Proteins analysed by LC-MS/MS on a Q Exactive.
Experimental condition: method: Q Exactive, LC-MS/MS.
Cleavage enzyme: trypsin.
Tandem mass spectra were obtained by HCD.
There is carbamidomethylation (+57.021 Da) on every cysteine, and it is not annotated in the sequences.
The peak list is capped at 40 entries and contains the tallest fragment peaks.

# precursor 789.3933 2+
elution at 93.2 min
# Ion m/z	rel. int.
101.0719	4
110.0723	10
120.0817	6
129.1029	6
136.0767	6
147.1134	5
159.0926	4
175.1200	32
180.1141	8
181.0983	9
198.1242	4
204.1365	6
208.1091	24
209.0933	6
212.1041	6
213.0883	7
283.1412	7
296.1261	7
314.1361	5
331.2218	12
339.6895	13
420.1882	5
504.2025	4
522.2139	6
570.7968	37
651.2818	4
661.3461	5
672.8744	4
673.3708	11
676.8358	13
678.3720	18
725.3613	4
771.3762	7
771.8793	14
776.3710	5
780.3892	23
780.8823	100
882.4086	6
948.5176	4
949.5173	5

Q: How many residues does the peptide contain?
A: 13 amino acid residues.

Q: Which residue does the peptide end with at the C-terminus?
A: Arginine (R).

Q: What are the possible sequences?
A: QPPDTFVDAFERR (confidence 99%)

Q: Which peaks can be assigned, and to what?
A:
175.1200,y1
331.2218,y2
678.3720,y5
570.7968,y9^2+
676.8358,y11^2+
725.3613,y12^2+
661.3461,y5-NH3
776.3710,y6-NH3
208.1091,b2-H2O
209.0933,b2-NH3
420.1882,b4-H2O
882.4086,b8-H2O
101.0719,a1
198.1242,a2
780.3892,p-H2O^2+
780.8823,p-NH3^2+
213.0883,int PD
296.1261,int PDT-H2O
314.1361,int PDT
120.0817,imm F

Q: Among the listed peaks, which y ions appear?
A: y1, y2, y5, y9, y11 and y12.